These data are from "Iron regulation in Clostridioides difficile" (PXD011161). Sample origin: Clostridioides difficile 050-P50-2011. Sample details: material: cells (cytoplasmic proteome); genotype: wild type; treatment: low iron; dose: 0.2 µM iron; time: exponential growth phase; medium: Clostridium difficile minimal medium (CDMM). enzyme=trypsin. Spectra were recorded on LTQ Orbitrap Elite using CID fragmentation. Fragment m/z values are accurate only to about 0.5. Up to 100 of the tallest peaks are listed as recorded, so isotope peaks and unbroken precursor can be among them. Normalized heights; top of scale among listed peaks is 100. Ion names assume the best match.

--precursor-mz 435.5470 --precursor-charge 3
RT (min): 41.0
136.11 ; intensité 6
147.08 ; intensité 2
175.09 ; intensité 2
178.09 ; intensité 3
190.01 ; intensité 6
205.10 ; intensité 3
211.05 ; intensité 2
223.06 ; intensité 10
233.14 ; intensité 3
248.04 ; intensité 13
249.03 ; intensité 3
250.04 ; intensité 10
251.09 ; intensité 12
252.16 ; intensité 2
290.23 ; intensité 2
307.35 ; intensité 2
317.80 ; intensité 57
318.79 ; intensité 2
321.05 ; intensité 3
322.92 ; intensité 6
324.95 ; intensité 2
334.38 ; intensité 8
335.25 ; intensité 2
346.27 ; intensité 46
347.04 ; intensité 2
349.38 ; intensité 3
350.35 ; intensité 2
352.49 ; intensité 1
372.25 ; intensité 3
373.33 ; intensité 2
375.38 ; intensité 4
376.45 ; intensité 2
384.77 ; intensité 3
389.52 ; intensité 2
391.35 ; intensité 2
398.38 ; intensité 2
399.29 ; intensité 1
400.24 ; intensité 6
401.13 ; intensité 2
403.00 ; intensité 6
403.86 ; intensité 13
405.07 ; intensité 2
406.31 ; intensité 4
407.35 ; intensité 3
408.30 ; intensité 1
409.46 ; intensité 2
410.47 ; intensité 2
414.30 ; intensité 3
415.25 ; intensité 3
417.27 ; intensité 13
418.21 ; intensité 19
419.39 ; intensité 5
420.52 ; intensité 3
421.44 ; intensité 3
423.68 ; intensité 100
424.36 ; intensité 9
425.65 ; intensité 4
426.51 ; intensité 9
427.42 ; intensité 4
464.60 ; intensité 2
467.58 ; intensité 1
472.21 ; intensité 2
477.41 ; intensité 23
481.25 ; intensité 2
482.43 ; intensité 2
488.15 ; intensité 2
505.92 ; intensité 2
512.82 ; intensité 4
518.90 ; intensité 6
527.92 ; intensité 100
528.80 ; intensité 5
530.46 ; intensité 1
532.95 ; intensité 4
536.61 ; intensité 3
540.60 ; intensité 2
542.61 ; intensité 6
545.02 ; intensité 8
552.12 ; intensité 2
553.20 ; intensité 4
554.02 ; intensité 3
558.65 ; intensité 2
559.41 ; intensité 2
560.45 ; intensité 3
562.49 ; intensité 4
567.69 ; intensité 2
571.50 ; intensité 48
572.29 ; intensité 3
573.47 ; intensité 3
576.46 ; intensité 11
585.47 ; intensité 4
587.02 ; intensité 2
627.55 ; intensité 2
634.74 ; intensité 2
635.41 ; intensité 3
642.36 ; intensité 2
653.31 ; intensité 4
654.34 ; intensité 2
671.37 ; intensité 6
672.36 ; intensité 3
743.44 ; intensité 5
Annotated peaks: [(223.06, "a2"), (251.09, "b2"), (317.80, "y5^2+"), (391.35, "y3"), (403.86, "y7^2+"), (477.41, "y8^2+"), (527.92, "y9^2+"), (571.50, "y10^2+"), (671.37, "b6"), (672.36, "b6 isotope")]
Peptide call: YSTFGDSRPFK
Confidence: very strong, 99%
Calculated mass: 1303.6197 Da
Error: -0.4 ppm
Matched intensity: 37%
Cleavages seen: 6 of 10
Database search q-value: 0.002
Measured neutral mass: 1303.619 Da